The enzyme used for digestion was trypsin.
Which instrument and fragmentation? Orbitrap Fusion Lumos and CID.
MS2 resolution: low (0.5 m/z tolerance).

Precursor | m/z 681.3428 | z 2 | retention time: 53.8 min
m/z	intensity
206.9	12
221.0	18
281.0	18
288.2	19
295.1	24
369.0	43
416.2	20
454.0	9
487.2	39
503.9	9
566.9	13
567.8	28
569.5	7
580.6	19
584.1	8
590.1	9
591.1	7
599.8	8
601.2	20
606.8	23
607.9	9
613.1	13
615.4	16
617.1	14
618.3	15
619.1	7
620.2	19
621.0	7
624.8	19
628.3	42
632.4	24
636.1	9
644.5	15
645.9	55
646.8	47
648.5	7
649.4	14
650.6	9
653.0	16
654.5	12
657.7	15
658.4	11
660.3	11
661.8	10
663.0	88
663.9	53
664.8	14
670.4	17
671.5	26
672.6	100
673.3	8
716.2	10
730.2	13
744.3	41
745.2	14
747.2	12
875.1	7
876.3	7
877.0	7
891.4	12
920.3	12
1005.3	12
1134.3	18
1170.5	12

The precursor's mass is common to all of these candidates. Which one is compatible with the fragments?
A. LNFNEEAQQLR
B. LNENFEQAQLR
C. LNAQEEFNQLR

LNENFEQAQLR, option B. Ion matches (b and y): 9 for A, 13 for B and 5 for C.

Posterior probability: 99%
Fragment matches:
y2	288.2
y3	416.2
y4	487.2
y5	615.4
y6	744.3
y7	891.4
y8	1005.3
y9	1134.3
y9(2+)	567.8
y10(2+)	624.8
b5	618.3
b6	747.2
b4-NH3	454.0
b5-NH3	601.2
b6-NH3	730.2
b10-NH3	1170.5
parent-H2O(2+)	672.6
b5+i	619.1
y6+i	745.2